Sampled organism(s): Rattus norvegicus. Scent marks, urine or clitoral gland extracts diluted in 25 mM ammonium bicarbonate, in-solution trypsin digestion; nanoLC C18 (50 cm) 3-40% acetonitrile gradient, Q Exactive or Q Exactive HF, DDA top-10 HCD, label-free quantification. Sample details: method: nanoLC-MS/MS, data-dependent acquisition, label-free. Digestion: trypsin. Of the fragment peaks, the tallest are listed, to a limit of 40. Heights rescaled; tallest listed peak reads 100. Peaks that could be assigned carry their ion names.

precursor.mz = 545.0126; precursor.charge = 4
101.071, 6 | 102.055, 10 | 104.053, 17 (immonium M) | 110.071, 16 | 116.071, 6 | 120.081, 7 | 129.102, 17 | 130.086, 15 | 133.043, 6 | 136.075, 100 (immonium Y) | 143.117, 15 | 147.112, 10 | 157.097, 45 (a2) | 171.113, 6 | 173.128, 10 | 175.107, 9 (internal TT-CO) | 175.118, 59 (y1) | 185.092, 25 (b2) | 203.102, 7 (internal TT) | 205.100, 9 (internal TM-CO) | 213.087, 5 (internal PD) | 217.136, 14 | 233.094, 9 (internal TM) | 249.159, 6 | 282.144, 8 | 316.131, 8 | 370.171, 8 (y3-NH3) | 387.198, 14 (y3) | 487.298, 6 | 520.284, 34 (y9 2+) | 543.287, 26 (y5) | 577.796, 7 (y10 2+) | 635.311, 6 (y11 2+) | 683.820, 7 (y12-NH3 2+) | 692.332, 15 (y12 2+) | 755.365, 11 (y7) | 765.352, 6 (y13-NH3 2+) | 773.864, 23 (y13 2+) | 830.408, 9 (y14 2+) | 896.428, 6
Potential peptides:
* SPTTMIYNDDKRPDGVPDR 99%
Modifications: none
Error: -0.3 ppm
Bonds covered: 11 of 18
Organism: Rattus norvegicus
Residues whose order the peaks leave open: S1-P2, T3-M5, K11-R12, P13-D14, G15-V16, P17-D18